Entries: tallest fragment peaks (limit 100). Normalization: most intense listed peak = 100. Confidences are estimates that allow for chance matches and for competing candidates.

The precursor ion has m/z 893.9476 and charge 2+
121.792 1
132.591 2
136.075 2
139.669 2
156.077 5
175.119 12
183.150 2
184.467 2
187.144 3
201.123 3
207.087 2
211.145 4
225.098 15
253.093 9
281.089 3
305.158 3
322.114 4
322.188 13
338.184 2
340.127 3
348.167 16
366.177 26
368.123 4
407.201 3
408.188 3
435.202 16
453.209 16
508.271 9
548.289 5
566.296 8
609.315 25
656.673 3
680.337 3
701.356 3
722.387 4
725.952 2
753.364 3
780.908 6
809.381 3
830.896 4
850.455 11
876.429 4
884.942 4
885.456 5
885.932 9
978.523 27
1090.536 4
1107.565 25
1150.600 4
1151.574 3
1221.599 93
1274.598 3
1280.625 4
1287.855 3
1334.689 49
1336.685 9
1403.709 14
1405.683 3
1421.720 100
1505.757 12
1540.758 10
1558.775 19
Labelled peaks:
y1 +R 175.119
y2 +F 322.188
y3 +W 508.271
y4 +T 609.315
y6 +QI 850.455
y7 +Q 978.523
y8 +E 1107.565
y9 +N 1221.599
y10 +L 1334.689
y11 +S 1421.720
y12 +H 1558.775
b3 +LN[+0.9840]H 366.177
b4 +S 453.209
b5 +L 566.296
b6 +N 680.337
b7 +E 809.381
y2-NH3 305.158
y8-NH3 1090.536
y11-H2O 1403.709
y12-H2O 1540.758
b3-H2O 348.167
b4-H2O 435.202
b5-H2O 548.289
a2 201.123
a3 338.184
prec-H2O++ 884.942
HS-H2O internal 207.087
HS internal 225.098
N[+0.9840]H internal 253.093
N[+0.9840]HS-H2O internal 322.114
N[+0.9840]HS internal 340.127
Top hit: LN[+0.9840]HSLNEQQITWFR (high, 95%)
PTMs: deamidation on N2 | Elemental formula: C80H119N23O24 | Monoisotopic mass: 1785.8798 Da | Error: +0.5 ppm | Backbone bonds with an ion: 11 of 13 | Protein: Aconitate hydratase, mitochondrial (LOC113494725, A0A7E5VL02) | Order taken from the database: L1-N2, Q9-I10

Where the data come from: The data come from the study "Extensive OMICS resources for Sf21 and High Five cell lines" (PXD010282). Species in the dataset: Spodoptera frugiperda and Trichoplusia ni. Conditions of this sample: strain: High Five; material: cells; extract: tryptic peptides, high pH reversed-phase prefractionated; method: MaxQuant Andromeda peak list, HCD FTMS. Digest: trypsin. Fragments with a clear isotope pattern were recalculated as singly charged ions.